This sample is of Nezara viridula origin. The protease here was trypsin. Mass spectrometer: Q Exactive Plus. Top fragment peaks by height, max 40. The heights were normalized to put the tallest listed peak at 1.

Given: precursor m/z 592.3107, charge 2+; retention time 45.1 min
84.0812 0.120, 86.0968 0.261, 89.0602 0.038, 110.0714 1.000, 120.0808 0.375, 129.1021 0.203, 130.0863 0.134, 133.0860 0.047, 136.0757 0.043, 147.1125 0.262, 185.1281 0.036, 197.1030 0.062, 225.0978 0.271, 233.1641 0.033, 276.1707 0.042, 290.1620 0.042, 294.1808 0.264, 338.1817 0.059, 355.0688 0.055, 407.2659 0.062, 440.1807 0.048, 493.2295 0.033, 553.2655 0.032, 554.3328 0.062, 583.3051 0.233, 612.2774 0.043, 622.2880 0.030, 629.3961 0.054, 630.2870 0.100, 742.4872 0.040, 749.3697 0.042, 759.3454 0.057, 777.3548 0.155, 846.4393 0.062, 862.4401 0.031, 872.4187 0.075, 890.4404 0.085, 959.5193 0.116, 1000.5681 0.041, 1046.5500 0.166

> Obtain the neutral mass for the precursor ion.
With 1.00728 as the proton mass, (m/z − 1.00728) × 2 = 1182.607 Da.

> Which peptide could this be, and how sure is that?
HSIYEFLFK
Confidence in the match: 99%

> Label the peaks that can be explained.
84.0812 K-NH3 immonium | 86.0968 L/I immonium | 110.0714 H immonium | 120.0808 F immonium | 129.1021 y1-H2O | 130.0863 y1-NH3 | 136.0757 Y immonium | 147.1125 y1 | 197.1030 a2 | 225.0978 b2 | 276.1707 y2-H2O | 294.1808 y2 | 338.1817 b3 | 407.2659 y3 | 440.1807 YEF internal | 493.2295 SIYE internal | 553.2655 IYEF internal | 554.3328 y4 | 583.3051 p-H2O 2+ | 612.2774 b5-H2O | 630.2870 b5 | 759.3454 b6-H2O | 777.3548 b6 | 846.4393 y6 | 862.4401 a7 | 890.4404 b7 | 959.5193 y7 | 1046.5500 y8